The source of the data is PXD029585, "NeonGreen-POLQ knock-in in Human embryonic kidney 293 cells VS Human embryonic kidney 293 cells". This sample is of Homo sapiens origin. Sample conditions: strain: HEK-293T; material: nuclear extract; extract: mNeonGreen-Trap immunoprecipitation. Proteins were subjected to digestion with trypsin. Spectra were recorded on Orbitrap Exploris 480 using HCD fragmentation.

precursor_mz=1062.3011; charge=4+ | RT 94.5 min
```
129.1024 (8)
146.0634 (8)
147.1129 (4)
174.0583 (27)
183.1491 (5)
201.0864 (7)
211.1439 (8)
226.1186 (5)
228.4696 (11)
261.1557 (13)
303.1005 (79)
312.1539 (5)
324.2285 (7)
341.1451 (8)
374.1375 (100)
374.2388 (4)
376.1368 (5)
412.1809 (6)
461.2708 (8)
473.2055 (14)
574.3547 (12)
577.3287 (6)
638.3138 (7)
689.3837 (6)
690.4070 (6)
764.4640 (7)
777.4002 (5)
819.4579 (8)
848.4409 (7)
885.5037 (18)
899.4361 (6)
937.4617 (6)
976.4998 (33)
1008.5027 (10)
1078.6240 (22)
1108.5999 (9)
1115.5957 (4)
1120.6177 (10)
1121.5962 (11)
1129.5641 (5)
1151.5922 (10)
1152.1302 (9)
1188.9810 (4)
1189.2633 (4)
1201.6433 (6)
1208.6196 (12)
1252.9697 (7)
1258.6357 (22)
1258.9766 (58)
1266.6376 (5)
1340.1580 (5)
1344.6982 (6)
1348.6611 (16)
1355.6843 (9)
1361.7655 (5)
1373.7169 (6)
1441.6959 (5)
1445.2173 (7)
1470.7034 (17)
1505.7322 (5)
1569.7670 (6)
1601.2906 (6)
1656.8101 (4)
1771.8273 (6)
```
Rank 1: RLASYWAQPQDALSQEVSPEVWKDVQLSTIELSITTR via the M+1 peak, probability 0.45
Identified fragments:
```
129.1024 (8) "?"
146.0634 (8) "?"
147.1129 (4) "?"
174.0583 (27) "?"
183.1491 (5) "?"
201.0864 (7) "?"
211.1439 (8) "?"
226.1186 (5) "?"
228.4696 (11) "?"
261.1557 (13) "?"
303.1005 (79) "?"
312.1539 (5) "?"
324.2285 (7) "?"
341.1451 (8) "?"
374.1375 (100) "?"
374.2388 (4) "?"
376.1368 (5) "?"
412.1809 (6) "?"
461.2708 (8) "?"
473.2055 (14) "?"
574.3547 (12) "?"
577.3287 (6) "y5"
638.3138 (7) "?"
689.3837 (6) "?"
690.4070 (6) "y6"
764.4640 (7) "?"
777.4002 (5) "b6"
819.4579 (8) "y7"
848.4409 (7) "b7"
885.5037 (18) "?"
899.4361 (6) "?"
937.4617 (6) "?"
976.4998 (33) "b8"
1008.5027 (10) "?"
1078.6240 (22) "?"
1108.5999 (9) "?"
1115.5957 (4) "?"
1120.6177 (10) "y10"
1121.5962 (11) "?"
1129.5641 (5) "?"
1151.5922 (10) "?"
1152.1302 (9) "?"
1188.9810 (4) "?"
1189.2633 (4) "?"
1201.6433 (6) "?"
1208.6196 (12) "?"
1252.9697 (7) "?"
1258.6357 (22) "?"
1258.9766 (58) "?"
1266.6376 (5) "?"
1340.1580 (5) "?"
1344.6982 (6) "?"
1348.6611 (16) "?"
1355.6843 (9) "?"
1361.7655 (5) "y12"
1373.7169 (6) "?"
1441.6959 (5) "?"
1445.2173 (7) "?"
1470.7034 (17) "?"
1505.7322 (5) "?"
1569.7670 (6) "b14-H2O"
1601.2906 (6) "?"
1656.8101 (4) "?"
1771.8273 (6) "?"
```